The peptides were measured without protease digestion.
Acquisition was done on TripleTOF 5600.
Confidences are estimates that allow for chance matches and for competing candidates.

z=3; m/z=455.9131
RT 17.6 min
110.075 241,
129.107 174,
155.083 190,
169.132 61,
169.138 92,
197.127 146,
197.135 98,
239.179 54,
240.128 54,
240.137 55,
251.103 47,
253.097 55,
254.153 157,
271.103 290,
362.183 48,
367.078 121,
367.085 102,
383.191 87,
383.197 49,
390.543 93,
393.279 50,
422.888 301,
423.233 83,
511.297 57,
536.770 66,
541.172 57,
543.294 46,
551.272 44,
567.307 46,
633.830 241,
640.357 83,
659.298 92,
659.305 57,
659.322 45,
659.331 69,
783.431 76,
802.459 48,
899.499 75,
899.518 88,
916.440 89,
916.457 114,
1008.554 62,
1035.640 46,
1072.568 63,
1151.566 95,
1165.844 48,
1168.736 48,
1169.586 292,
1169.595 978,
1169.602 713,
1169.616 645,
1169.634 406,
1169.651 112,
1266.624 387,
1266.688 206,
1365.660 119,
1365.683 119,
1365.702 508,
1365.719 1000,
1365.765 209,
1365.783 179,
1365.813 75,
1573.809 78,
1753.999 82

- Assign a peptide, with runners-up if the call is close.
  VPPGVEKFQLHD
Probability: 99%
Runners-up: n/a

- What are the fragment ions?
  y2+ 271.10
y5+ 659.32
y7+ 916.46
y9+ 1072.57
y9++ 536.77
y10+ 1169.60
y10+++ 390.54
y11+ 1266.62
y11++ 633.83
y11+++ 422.89
b2+ 197.13
y2-H2O+ 253.10
y10-H2O+ 1151.57
a2+ 169.13
precursor+ 1365.72
internal-PGV 254.15
internal-PGVE 383.19